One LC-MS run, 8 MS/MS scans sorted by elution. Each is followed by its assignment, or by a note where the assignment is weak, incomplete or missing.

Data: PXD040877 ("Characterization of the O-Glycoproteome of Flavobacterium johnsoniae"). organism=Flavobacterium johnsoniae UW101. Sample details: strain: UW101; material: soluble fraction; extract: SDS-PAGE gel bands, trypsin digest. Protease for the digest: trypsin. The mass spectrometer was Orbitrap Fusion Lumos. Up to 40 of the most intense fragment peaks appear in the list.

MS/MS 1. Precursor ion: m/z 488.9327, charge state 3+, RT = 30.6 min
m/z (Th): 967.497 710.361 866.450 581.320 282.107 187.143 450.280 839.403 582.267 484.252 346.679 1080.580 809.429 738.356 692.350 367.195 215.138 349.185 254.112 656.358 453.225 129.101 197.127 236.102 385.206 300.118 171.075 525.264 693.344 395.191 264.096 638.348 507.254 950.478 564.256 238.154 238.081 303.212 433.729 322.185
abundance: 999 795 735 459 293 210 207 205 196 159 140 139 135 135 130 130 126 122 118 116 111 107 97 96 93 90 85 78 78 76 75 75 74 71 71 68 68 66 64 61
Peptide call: LTST(-18.01)ITGVEMFRK
Confidence: 0.50
Close rivals: LTS(-18.01)TITGVEMFRK, 0.35; LT(-18.01)STITGVEMFRK, 0.05
The site of the modification is ambiguous.
Labelled peaks, assuming the first:
| m/z | ion |
|---|---|
| 303.21 | y2 |
| 450.28 | y3 |
| 581.32 | y4 |
| 710.36 | y5 |
| 809.43 | y6 |
| 866.45 | y7 |
| 433.73 | y7^2 |
| 967.50 | y8 |
| 484.25 | y8^2 |
| 1080.58 | y9 |
| 215.14 | b2 |
| 385.21 | b4 |
| 656.36 | b7 |
| 129.10 | y1-H2O |
| 692.35 | y5-H2O |
| 346.68 | y5-H2O^2 |
| 950.48 | y8-NH3 |
| 197.13 | b2-H2O |
| 367.20 | b4-H2O |
| 638.35 | b7-H2O |
| 187.14 | a2 |
| 171.08 | internal ST(-18.01) |
| 564.26 | internal EMFR |

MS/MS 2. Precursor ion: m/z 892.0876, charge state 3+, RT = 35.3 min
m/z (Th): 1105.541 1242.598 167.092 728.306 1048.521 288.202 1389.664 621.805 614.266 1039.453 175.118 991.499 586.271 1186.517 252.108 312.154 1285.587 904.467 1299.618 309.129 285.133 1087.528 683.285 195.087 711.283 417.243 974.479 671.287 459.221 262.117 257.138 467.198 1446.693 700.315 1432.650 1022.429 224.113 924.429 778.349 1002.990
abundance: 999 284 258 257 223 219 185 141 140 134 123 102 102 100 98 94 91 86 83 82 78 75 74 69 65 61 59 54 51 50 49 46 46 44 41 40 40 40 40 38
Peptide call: FNTGH(+57.02)NPVDFVFHGGSGSTLEEIR
Confidence: 0.70
Close rivals: another sequence or form, 0.30
Labelled peaks:
| m/z | ion |
|---|---|
| 175.12 | y1 |
| 288.20 | y2 |
| 417.24 | y3 |
| 904.47 | y8 |
| 991.50 | y9 |
| 1048.52 | y10 |
| 1105.54 | y11 |
| 1242.60 | y12 |
| 621.81 | y12^2 |
| 1389.66 | y13 |
| 262.12 | b2 |
| 614.27 | b5 |
| 728.31 | b6 |
| 924.43 | b8 |
| 1039.45 | b9 |
| 1186.52 | b10 |
| 1285.59 | b11 |
| 1432.65 | b12 |
| 974.48 | y9-NH3 |
| 1087.53 | y11-H2O |
| 711.28 | b6-NH3 |
| 1022.43 | b9-NH3 |
| 586.27 | a5 |
| 700.32 | a6 |
| 167.09 | internal HG-CO |
| 195.09 | internal HG |
| 224.11 | internal GH(+57.02)-CO |
| 252.11 | internal GH(+57.02) |
| 257.14 | internal FH-CO |
| 285.13 | internal FH |
| 309.13 | internal H(+57.02)N |
| 312.15 | internal PVD |
| 459.22 | internal PVDF |
| 467.20 | internal NTGH(+57.02) |

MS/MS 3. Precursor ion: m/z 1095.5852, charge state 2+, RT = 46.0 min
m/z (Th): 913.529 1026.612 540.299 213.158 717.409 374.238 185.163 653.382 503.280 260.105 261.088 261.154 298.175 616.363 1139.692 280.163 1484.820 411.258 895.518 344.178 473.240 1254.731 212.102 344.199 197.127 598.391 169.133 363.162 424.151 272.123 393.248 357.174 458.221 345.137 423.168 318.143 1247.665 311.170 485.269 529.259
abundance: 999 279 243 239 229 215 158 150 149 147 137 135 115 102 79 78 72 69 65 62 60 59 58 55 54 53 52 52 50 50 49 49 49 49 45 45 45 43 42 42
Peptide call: LVMQYATEN(+0.98)IIPVTLELGGK
Confidence: 0.95
Chemical formula: C99H164N22O31S
Cleavages seen: 12 of 19
Order not fixed by the main ion series: L1-V2, Q4-A6, T7-E8, P12-V13, G18-K20
Labelled peaks:
| m/z | ion |
|---|---|
| 261.15 | y3 |
| 374.24 | y4 |
| 503.28 | y5 |
| 616.36 | y6 |
| 717.41 | y7 |
| 913.53 | y9 |
| 1026.61 | y10 |
| 1139.69 | y11 |
| 1254.73 | y12 |
| 1484.82 | y14 |
| 213.16 | b2 |
| 344.20 | b3 |
| 485.27 | y5-H2O |
| 895.52 | y9-H2O |
| 185.16 | a2 |
| 169.13 | internal PV-CO |
| 197.13 | internal PV |
| 260.11 | internal MQ |
| 280.16 | internal PVT-H2O |
| 298.18 | internal PVT |
| 344.18 | internal TLE |
| 357.17 | internal ELGG |
| 363.16 | internal QYA |
| 411.26 | internal IPVT |
| 423.17 | internal MQY |
| 540.30 | internal PVTLE |
| 653.38 | internal PVTLEL |

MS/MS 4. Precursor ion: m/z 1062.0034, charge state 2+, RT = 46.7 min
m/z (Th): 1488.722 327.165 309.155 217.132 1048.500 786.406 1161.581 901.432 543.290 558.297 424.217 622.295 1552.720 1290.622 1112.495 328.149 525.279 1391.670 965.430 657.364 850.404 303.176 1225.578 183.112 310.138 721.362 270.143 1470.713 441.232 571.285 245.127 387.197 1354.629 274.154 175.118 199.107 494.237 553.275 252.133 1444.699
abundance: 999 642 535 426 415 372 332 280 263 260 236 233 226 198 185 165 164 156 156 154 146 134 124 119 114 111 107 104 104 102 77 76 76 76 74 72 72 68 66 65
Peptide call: (+26.02)-VGSGPFPTELFDEVGATM(+15.99)AR
Confidence: 0.90
Cleavages seen: 14 of 19
Order not fixed by the main ion series: V1-G2, P7-T8, G15-A16, T17-A19
Labelled peaks:
| m/z | ion |
|---|---|
| 175.12 | y1 |
| 494.24 | y4 |
| 622.30 | y6 |
| 721.36 | y7 |
| 850.40 | y8 |
| 965.43 | y9 |
| 1112.50 | y10 |
| 1225.58 | y11 |
| 1354.63 | y12 |
| 1552.72 | y14 |
| 183.11 | b2 |
| 270.14 | b3 |
| 327.17 | b4 |
| 424.22 | b5 |
| 571.29 | b6 |
| 558.30 | y6-CH4SO |
| 657.36 | y7-CH4SO |
| 786.41 | y8-CH4SO |
| 901.43 | y9-CH4SO |
| 1048.50 | y10-CH4SO |
| 1161.58 | y11-CH4SO |
| 1290.62 | y12-CH4SO |
| 1391.67 | y13-CH4SO |
| 1488.72 | y14-CH4SO |
| 252.13 | b3-H2O |
| 309.16 | b4-H2O |
| 553.28 | b6-H2O |
| 543.29 | a6 |
| 310.14 | internal PTE-H2O |
| 328.15 | internal PTE |
| 441.23 | internal PTEL |

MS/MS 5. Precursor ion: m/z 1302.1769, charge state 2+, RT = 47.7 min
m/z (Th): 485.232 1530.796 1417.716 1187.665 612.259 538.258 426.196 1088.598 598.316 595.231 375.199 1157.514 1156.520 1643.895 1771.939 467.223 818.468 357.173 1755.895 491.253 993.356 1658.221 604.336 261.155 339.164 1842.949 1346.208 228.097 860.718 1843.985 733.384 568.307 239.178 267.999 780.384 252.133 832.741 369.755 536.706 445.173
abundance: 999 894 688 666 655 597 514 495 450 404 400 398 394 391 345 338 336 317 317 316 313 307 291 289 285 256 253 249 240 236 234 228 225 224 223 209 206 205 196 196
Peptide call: (+26.02)-SNKEIYAQLIDDVNGVTILAASSR
Confidence: 0.80
Close rivals: another sequence or form, 0.20
Labelled peaks:
| m/z | ion |
|---|---|
| 491.25 | y5 |
| 604.34 | y6 |
| 818.47 | y8 |
| 1088.60 | y11 |
| 1187.67 | y12 |
| 1417.72 | y14 |
| 1530.80 | y15 |
| 1643.90 | y16 |
| 1771.94 | y17 |
| 228.10 | b2 |
| 485.23 | b4 |
| 598.32 | b5 |
| 339.16 | b3-NH3 |
| 467.22 | b4-H2O |

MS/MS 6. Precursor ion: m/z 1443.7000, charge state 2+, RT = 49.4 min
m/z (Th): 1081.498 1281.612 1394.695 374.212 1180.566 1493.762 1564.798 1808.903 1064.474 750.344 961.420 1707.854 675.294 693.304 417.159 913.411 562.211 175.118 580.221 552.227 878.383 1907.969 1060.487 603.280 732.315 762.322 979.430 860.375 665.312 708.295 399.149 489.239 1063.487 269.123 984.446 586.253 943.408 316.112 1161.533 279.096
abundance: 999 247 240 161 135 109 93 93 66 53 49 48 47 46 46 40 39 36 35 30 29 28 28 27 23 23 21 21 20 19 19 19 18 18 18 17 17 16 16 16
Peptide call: TAEDYLGQTVTE(+14.02)AVITVPAYFNDAQR
Confidence: 0.90
Chemical formula: C128H196N32O44
Cleavages seen: 20 of 25
Order not fixed by the main ion series: T1-D4, G7-Q8, A24-Q25
Labelled peaks:
| m/z | ion |
|---|---|
| 175.12 | y1 |
| 374.21 | y3 |
| 489.24 | y4 |
| 603.28 | y5 |
| 750.34 | y6 |
| 913.41 | y7 |
| 984.45 | y8 |
| 1081.50 | y9 |
| 1180.57 | y10 |
| 1281.61 | y11 |
| 1394.70 | y12 |
| 1493.76 | y13 |
| 1564.80 | y14 |
| 1707.85 | y15 |
| 1808.90 | y16 |
| 1907.97 | y17 |
| 417.16 | b4 |
| 580.22 | b5 |
| 693.30 | b6 |
| 878.38 | b8 |
| 979.43 | b9 |
| 586.25 | y5-NH3 |
| 1063.49 | y9-H2O |
| 1064.47 | y9-NH3 |
| 399.15 | b4-H2O |
| 562.21 | b5-H2O |
| 675.29 | b6-H2O |
| 732.32 | b7-H2O |
| 860.38 | b8-H2O |
| 961.42 | b9-H2O |
| 1060.49 | b10-H2O |
| 1161.53 | b11-H2O |
| 552.23 | a5 |
| 665.31 | a6 |
| 279.10 | internal DY |
| 316.11 | internal AED |
| 708.30 | internal PAYFND |

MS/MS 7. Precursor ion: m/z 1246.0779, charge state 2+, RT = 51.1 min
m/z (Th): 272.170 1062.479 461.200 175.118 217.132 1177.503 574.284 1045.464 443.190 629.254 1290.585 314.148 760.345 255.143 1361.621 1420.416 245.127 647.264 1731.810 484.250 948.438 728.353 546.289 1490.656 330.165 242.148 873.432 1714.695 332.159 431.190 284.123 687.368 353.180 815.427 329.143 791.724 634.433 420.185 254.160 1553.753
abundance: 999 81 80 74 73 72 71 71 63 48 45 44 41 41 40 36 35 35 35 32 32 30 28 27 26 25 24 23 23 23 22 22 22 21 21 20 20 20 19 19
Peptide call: DAPFSEILQEAIDNGYTE(+14.02)PDPR
Confidence: 0.85
Close rivals: another sequence or form, 0.15
Chemical formula: C109H163N27O40
Cleavages seen: 15 of 21
Order not fixed by the main ion series: D1-P3, S5-E6, G15-Y16, T17-E18, P19-D20
Labelled peaks:
| m/z | ion |
|---|---|
| 175.12 | y1 |
| 272.17 | y2 |
| 484.25 | y4 |
| 728.35 | y6 |
| 948.44 | y8 |
| 1062.48 | y9 |
| 1177.50 | y10 |
| 1290.59 | y11 |
| 1361.62 | y12 |
| 1490.66 | y13 |
| 1731.81 | y15 |
| 284.12 | b3 |
| 431.19 | b4 |
| 647.26 | b6 |
| 760.35 | b7 |
| 873.43 | b8 |
| 254.16 | y2-H2O |
| 255.14 | y2-NH3 |
| 629.25 | b6-H2O |
| 217.13 | internal PF-CO |
| 242.15 | internal LQ |
| 245.13 | internal PF |
| 314.15 | internal PFS-H2O |
| 329.14 | internal QEA |
| 330.17 | internal SEI |
| 332.16 | internal PFS |
| 461.20 | internal PFSE |
| 574.28 | internal PFSEI |
| 687.37 | internal PFSEIL |

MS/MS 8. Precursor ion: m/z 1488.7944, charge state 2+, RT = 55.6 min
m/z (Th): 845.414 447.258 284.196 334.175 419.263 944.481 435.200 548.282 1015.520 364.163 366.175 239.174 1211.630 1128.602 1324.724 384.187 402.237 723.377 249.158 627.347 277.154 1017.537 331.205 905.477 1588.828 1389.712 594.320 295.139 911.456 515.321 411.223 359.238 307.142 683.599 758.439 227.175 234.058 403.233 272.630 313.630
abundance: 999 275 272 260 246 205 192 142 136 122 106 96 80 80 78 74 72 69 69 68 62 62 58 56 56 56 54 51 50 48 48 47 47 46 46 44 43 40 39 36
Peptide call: IGLYIPGGTAPLFSTVLM(+15.99)LAVPAEIAGC(+57.02)K picked at isotope +1
Confidence: 0.85
Close rivals: another sequence or form, 0.15
Chemical formula: C137H223N31O38S2
Cleavages seen: 11 of 28
Order not fixed by the main ion series: I1-L3, I5-S14, T15-M18, P22-E24, C28-K29
Labelled peaks:
| m/z | ion |
|---|---|
| 307.14 | y2 |
| 364.16 | y3 |
| 435.20 | y4 |
| 548.28 | y5 |
| 845.41 | y8 |
| 944.48 | y9 |
| 1015.52 | y10 |
| 1128.60 | y11 |
| 1588.83 | y15 |
| 284.20 | b3 |
| 447.26 | b4 |
| 1324.72 | y13-CH4SO |
| 419.26 | a4 |
| 249.16 | internal LY-CO |
| 277.15 | internal LY |
| 334.18 | internal GLY |
| 384.19 | internal PGGTA |
| 411.22 | internal PAEI |